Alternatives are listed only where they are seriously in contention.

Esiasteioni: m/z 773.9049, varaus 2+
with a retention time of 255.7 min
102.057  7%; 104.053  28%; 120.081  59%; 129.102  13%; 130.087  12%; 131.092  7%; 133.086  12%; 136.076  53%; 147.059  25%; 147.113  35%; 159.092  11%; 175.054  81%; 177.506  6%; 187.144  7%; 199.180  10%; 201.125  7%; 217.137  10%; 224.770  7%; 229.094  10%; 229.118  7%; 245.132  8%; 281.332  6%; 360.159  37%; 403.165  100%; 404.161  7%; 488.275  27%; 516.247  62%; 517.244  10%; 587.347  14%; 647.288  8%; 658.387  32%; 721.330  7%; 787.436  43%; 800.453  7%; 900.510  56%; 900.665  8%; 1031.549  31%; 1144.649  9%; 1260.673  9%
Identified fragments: {"147.113": "y1 +K", "488.275": "y4 +NNI", "587.347": "y5 +V", "658.387": "y6 +A", "787.436": "y7 +E", "900.510": "y8 +L", "1031.549": "y9 +M", "1144.649": "y10 +L", "175.054": "b1 +(+43.01)-M", "403.165": "b3 +LD", "516.247": "b4 +L", "647.288": "b5 +M", "129.102": "y1-H2O", "130.087": "y1-NH3", "147.059": "a1", "201.125": "int. LD-CO", "217.137": "int. LM-CO", "229.094": "int. NN", "229.118": "int. LD", "245.132": "int. LM", "360.159": "int. DLM", "104.053": "M immonium"}
Candidates:
  (+43.01)-MLDLMLEAVNNIK (high, 99%)
Formula: C66H115N17O21S2
Calculated monoisotopic mass: 1545.7895 Da
Matched intensity: 74%
Cleavages seen: 9 of 12
Taxon: Homo sapiens
Neutral mass: 1545.795 Da
Order not fixed by the main ion series: L2-D3, N10-I12

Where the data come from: This one is from Homo sapiens. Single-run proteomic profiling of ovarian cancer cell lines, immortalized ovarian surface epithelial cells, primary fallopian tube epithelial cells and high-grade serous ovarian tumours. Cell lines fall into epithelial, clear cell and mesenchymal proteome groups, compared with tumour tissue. The sample: material: cell line; strain: TOV112DR. The digest was prepared with trypsin. MS/MS fragmentation: HCD.